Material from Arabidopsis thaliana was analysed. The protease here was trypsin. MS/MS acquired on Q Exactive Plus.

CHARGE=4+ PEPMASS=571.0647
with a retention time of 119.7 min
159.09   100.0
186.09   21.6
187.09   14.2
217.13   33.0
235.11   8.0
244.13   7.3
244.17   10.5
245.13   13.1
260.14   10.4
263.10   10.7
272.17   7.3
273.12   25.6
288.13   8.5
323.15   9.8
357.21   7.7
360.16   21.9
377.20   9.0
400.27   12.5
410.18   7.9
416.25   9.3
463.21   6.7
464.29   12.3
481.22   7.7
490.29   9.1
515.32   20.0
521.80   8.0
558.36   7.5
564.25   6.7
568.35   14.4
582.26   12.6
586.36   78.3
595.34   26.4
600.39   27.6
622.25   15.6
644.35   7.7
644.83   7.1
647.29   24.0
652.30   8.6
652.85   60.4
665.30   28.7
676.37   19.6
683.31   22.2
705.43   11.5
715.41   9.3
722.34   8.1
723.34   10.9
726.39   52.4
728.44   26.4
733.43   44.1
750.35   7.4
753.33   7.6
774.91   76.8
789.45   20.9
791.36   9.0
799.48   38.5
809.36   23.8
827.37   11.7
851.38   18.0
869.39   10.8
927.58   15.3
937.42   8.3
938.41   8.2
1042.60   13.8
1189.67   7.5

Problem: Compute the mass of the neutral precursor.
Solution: 2280.230 Da, the result of (m/z minus 1.00728) times 4.

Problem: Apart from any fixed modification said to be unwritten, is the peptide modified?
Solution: No modification to report.

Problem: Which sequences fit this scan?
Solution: KTSVVAFPFDFDKAQSIRPK
Match confidence: firm, 99%

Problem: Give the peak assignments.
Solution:
y2 244.17
y3 400.27
y5 600.39
y6 728.44
y7 799.48
y8 927.58
y8^2 464.29
y9 1042.60
y9^2 521.80
y10 1189.67
y10^2 595.34
y11^2 652.85
y12^2 726.39
y13^2 774.91
b4 416.25
b5 515.32
b6 586.36
b7 733.43
b6-H2O 568.35
b7-H2O 715.41
a6 558.36
a7 705.43
int FP-CO 217.13
int FD-CO 235.11
int DK 244.13
int FP 245.13
int FD 263.10
int SVVA 357.21
int PFD 360.16
int PFDFD 622.25
int PFDFDK 750.35
Another precursor seems to contribute: HSPLTEGSILWITEK (3+), giving y3 377.20, y4 490.29, y5 676.37, y6 789.45